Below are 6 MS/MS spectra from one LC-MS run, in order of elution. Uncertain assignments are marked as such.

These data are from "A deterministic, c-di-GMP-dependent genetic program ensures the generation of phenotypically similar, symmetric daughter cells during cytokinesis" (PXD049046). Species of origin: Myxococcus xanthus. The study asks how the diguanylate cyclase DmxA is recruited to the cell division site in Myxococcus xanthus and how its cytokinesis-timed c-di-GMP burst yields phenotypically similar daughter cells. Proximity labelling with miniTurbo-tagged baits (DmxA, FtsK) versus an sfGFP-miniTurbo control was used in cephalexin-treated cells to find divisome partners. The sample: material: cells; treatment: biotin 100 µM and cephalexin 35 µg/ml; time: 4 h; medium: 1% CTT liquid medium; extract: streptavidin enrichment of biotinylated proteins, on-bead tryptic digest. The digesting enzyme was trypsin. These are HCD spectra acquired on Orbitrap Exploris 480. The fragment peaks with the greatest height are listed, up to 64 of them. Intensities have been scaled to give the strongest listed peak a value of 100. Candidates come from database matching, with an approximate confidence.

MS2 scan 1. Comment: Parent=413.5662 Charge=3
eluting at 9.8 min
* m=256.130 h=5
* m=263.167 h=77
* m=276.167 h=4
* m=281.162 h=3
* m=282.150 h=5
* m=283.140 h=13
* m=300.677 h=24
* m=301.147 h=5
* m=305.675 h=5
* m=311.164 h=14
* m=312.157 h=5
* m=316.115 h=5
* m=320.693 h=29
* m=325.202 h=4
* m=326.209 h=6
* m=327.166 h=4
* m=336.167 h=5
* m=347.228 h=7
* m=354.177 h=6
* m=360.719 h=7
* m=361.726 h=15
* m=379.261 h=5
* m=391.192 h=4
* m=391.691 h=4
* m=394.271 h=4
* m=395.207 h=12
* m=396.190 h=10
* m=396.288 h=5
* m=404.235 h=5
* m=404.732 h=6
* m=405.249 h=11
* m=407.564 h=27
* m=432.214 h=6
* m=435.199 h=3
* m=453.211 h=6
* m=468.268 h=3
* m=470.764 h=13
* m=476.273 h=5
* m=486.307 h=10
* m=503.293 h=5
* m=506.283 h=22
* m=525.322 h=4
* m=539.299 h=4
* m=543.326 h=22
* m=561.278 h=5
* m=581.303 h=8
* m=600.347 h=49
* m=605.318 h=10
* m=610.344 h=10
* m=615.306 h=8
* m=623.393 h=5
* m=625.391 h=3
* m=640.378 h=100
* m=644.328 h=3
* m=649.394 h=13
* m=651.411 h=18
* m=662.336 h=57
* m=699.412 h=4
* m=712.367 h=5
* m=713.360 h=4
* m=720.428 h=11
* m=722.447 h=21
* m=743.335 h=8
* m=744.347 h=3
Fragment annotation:
mz,ion
276.167,y2
486.307,y4
543.326,y5
640.378,y6
320.693,y6^2
470.764,y9^2
506.283,y10^2
281.162,b3-H2O
396.190,b4-H2O
453.211,b5-H2O
581.303,b6-H2O
407.564,precursor-H2O^3
Suggested sequence: QVADGKPGPITR
P(correct): 0.99
Alternatives: none in contention
Modified residues: none
Organism: Myxococcus xanthus
Neutral mass: 1237.677 Da
Likely interfering peptide: YGEELSK, charge 2, m/z 413.20; its peaks: y3 347.228, y4 476.273, y5 605.318, y6 662.336

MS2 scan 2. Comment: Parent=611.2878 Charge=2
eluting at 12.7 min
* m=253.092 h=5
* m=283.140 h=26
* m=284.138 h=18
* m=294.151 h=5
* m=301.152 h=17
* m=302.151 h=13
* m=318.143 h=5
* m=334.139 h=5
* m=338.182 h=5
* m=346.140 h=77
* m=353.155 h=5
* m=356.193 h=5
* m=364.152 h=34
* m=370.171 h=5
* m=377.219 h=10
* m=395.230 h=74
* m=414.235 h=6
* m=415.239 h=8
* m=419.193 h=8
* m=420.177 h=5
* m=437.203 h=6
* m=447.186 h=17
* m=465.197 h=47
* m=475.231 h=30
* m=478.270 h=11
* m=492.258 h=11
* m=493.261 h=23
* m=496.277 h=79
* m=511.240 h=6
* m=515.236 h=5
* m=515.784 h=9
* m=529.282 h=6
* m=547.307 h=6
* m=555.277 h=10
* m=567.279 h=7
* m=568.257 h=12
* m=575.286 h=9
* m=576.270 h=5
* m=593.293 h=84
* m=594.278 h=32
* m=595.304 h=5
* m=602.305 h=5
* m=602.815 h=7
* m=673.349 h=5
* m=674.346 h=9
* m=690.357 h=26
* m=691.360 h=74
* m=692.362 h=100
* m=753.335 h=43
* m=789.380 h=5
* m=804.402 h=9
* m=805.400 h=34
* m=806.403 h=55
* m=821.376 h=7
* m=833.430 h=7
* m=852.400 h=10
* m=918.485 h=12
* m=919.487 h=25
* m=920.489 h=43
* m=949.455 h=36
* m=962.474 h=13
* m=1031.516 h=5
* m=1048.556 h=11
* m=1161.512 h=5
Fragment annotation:
mz,ion
511.240,y4
568.257,y5
753.335,y7
852.400,y8
949.455,y9
475.231,y9^2
370.171,b4
Suggested sequence: ASNPVGQGFC(+57.02)GK
P(correct): 0.90
Alternatives: none in contention
Modified residues: carbamidomethylation on C10
Organism: Myxococcus xanthus
Neutral mass: 1220.561 Da

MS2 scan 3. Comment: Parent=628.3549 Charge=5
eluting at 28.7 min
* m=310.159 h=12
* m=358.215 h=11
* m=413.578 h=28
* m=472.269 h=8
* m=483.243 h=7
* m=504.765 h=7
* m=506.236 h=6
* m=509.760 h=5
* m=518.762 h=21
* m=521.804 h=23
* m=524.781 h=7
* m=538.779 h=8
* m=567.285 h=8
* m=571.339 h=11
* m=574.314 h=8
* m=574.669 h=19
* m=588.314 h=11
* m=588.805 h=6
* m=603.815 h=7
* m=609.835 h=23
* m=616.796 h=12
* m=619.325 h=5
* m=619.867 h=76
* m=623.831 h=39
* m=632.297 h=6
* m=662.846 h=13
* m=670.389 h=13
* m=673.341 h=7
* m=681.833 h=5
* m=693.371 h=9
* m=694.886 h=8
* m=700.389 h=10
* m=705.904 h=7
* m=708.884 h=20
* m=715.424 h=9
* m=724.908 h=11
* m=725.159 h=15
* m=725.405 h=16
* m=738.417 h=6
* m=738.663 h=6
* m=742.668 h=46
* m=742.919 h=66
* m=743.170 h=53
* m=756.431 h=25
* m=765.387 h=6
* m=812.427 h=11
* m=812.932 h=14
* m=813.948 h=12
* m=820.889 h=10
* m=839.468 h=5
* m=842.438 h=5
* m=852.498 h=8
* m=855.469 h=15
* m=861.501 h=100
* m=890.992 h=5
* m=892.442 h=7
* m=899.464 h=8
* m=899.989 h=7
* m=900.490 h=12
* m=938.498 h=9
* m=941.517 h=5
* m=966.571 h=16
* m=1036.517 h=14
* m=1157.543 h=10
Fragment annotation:
mz,ion
715.424,y6
358.215,y6^2
472.269,y8^2
521.804,y9^2
571.339,y10^2
619.867,y11^2
413.578,y11^3
670.389,y12^2
705.904,y13^2
756.431,y14^2
861.501,y16^2
574.669,y16^3
966.571,y18^2
603.815,b12^2
708.884,b14^2
813.948,b16^2
899.989,b18^2
852.498,y16-H2O^2
855.469,b17-H2O^2
890.992,b18-H2O^2
941.517,b19-H2O^2
900.490,b18^2 M+1
Suggested sequence: GLAVTRPDGTTHPIPITATPVVLDAAEIRR
P(correct): 0.90
Alternatives: none in contention
Modified residues: none
Organism: Myxococcus xanthus
Neutral mass: 3136.738 Da

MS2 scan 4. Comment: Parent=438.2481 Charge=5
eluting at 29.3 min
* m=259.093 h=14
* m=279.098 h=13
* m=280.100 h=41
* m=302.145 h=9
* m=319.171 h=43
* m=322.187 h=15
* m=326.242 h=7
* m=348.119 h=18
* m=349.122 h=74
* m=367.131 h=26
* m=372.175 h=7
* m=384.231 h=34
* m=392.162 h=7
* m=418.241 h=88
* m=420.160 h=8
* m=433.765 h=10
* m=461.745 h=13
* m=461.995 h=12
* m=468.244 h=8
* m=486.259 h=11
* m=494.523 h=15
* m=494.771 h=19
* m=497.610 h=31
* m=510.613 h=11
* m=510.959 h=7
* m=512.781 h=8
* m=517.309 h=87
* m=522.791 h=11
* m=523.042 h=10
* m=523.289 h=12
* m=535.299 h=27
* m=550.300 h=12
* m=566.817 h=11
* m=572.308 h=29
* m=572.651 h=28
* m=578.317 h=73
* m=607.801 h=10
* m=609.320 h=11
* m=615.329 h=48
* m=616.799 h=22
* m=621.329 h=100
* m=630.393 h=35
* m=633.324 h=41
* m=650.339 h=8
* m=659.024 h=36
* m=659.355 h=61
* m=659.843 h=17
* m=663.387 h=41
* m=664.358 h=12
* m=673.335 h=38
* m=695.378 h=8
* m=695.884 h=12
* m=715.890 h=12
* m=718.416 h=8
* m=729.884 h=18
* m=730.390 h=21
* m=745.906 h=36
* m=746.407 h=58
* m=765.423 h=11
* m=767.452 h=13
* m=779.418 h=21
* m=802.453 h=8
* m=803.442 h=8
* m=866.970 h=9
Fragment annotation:
mz,ion
319.171,y3
418.241,y4
517.309,y5
630.393,y6
767.452,y7
384.231,y7^2
433.765,y8^2
566.817,y10^2
695.378,y12^2
745.906,y13^2
497.610,y13^3
802.453,y14^2
535.299,y14^3
866.970,y15^2
578.317,y15^3
621.329,y16^3
659.024,y17^3
326.242,b3
779.418,b13^2
302.145,y3-NH3
259.093,int. EE
372.175,int. LEE
659.355,y17^3 M+1
695.884,y12^2 M+1
746.407,y13^2 M+1
Suggested sequence: VLLEELTKEHEVHIVVSGR
P(correct): 0.99
Alternatives: none in contention
Modified residues: none
Neutral mass: 2186.204 Da

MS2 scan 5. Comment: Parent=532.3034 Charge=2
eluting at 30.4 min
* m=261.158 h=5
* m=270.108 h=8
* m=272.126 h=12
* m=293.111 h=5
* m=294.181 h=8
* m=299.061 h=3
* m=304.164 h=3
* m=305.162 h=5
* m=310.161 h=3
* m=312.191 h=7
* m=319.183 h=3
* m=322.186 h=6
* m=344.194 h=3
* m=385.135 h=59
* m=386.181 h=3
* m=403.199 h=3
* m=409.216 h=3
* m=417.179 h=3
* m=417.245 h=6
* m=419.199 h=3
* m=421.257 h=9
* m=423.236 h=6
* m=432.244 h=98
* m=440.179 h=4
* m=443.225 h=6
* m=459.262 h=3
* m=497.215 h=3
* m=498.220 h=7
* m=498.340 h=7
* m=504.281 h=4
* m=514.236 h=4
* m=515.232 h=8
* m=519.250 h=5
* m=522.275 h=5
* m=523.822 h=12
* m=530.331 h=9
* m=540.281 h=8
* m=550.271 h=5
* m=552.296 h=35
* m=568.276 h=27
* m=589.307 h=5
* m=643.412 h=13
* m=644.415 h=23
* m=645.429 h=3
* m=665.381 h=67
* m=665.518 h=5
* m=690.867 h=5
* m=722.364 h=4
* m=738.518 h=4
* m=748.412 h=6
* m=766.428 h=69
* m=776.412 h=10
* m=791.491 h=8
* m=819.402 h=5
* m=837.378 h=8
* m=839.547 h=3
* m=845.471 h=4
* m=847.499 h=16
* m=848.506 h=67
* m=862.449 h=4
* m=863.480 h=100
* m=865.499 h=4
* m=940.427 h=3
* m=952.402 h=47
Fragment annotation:
mz,ion
322.186,y2
421.257,y3
552.296,y4
665.381,y5
766.428,y6
863.480,y7
432.244,y7^2
305.162,y2-NH3
748.412,y6-H2O
845.471,y7-H2O
423.236,y7-H2O^2
294.181,int. IPT-H2O
312.191,int. IPT
Suggested sequence: SIPTLMVFR
P(correct): 0.99
Alternatives: none in contention
Modified residues: none
Neutral mass: 1062.592 Da
Likely interfering peptide: DVGFLLIER, charge 2, m/z 531.30; its peaks: b3 272.126, y2 304.164, y3 417.245, y4 530.331, y5 643.412, y7 847.499

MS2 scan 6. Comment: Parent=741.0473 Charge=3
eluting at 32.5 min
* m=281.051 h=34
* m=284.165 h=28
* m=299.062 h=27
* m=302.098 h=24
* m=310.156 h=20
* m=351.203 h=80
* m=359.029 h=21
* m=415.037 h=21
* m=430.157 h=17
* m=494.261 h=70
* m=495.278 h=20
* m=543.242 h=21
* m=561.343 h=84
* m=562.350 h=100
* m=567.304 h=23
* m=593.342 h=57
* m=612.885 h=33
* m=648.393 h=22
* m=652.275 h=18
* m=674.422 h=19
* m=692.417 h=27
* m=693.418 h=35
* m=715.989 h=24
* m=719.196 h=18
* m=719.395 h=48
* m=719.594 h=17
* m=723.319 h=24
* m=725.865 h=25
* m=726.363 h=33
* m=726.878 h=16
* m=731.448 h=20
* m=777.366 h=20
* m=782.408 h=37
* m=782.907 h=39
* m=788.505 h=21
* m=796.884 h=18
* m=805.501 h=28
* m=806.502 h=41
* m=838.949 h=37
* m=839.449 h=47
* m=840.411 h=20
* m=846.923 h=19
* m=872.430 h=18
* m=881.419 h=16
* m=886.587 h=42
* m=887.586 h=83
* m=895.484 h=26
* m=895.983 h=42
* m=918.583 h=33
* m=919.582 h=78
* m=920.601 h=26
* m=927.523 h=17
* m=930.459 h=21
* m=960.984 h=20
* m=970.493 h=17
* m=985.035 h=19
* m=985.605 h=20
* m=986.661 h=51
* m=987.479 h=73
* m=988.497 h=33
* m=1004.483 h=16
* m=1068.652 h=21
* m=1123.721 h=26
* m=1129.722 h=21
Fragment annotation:
mz,ion
777.366,y7
494.261,y9^2
872.430,y8-H2O
284.165,b3-H2O
Suggested sequence: TSIVEYM(+15.99)PALLPIEDADISK
P(correct): 0.60
Alternatives: another sequence or form - 0.40
Neutral mass: 2220.120 Da